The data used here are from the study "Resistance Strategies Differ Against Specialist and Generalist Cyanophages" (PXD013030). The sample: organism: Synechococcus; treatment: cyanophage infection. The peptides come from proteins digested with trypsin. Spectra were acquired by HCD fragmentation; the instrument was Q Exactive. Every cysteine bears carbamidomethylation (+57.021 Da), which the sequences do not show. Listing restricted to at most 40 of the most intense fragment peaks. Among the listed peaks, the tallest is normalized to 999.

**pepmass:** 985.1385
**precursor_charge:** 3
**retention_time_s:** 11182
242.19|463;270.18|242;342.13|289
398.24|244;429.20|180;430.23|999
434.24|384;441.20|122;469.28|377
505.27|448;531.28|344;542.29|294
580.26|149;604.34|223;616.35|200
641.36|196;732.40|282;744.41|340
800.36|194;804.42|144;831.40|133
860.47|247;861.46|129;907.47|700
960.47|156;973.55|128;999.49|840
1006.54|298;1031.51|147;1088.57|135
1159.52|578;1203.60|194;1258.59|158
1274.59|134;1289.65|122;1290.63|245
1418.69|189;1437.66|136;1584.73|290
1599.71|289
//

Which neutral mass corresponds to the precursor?
M = (m/z − 1.00728) × 3 = 2952.394 Da.

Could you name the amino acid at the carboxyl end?
It is arginine (R).

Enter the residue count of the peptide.
Residue count: 28.

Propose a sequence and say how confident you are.
VAEEIVYGEDEVTTGASN[+0.9840]DLQQVASTAR - 99%

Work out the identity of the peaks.
b4 = 429.20; y4 = 434.24; internal-LQQV = 469.28; y5 = 505.27; b5 = 542.29; y6 = 604.34; b6 = 641.36; y7 = 732.40; b7 = 804.42; y8 = 860.47; y9 = 973.55; y10 = 1088.57; y11 = 1203.60; y12 = 1290.63; y14 = 1418.69

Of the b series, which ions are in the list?
b4, b5, b6 and b7.

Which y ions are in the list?
y4, y5, y6, y7, y8, y9, y10, y11, y12 and y14.

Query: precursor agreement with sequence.
Computed m/z 985.1351, giving +3.4 ppm error.